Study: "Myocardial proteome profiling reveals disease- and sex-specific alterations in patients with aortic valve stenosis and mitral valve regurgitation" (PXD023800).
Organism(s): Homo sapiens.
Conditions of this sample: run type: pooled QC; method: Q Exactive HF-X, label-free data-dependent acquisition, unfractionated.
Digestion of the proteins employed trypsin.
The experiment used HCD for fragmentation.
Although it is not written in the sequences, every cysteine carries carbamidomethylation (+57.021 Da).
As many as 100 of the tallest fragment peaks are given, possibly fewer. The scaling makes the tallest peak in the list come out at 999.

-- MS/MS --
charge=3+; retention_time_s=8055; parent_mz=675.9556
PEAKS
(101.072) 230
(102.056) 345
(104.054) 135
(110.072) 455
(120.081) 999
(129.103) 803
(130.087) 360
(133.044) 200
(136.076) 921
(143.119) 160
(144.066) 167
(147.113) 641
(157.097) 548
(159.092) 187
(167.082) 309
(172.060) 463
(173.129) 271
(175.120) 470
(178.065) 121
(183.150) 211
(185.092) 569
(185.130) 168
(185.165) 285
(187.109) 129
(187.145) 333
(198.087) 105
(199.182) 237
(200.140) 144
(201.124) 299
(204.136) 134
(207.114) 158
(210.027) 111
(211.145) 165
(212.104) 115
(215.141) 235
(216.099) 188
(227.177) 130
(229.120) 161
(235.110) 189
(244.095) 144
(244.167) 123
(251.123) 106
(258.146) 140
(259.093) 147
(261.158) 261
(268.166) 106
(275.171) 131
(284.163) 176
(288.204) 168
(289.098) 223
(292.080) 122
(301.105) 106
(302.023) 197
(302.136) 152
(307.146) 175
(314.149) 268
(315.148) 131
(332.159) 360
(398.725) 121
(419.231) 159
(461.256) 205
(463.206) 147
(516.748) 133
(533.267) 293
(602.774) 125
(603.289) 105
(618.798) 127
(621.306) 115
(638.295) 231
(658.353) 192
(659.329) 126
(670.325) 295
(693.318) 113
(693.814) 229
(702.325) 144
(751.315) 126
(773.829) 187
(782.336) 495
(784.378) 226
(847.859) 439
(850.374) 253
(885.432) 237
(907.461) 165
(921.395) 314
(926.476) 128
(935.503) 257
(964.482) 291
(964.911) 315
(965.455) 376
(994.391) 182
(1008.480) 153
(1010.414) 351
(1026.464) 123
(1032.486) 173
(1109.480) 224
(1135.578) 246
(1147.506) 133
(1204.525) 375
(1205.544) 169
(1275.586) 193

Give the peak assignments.
101.072 [imm(Q)] | 104.054 [imm(M)] | 110.072 [imm(H)] | 120.081 [imm(F)] | 129.103 [y1-H2O] | 130.087 [y1-NH3] | 133.044 [imm(C(cam))] | 147.113 [y1] | 157.097 [a2] | 167.082 [b2-H2O] | 185.092 [b2] | 187.109 [y2-NH3] | 198.087 [int TN-H2O] | 204.136 [y2] | 207.114 [int SF-CO] | 216.099 [int TN] | 235.110 [int SF] | 244.095 [int AGD] | 261.158 [y3] | 289.098 [int CQ] | 292.080 [int MC] | 314.149 [b3-H2O] | 332.159 [b3] | 419.231 [y5] | 463.206 [b4] | 516.748 [y10++] | 533.267 [y6] | 602.774 [y12++] | 638.295 [y13++] | 670.325 [y7] | 693.318 [y14-H2O++] | 693.814 [y14-NH3++] | 702.325 [y14++] | 773.829 [y15-NH3++] | 782.336 [y15++] | 784.378 [y8] | 847.859 [y16++] | 885.432 [y9] | 921.395 [y17++] | 964.911 [y18++] | 994.391 [b9] | 1032.486 [y10] | 1147.506 [y11] | 1204.525 [y12] | 1275.586 [y13]

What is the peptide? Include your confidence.
PSFMCQAGDFTNHNGTGGK
Estimated probability: 99%

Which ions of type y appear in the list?
y1, y2, y3, y5, y6, y7, y8, y9, y10, y11, y12, y13, y14, y15, y16, y17 and y18.

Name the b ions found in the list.
b2, b3, b4 and b9.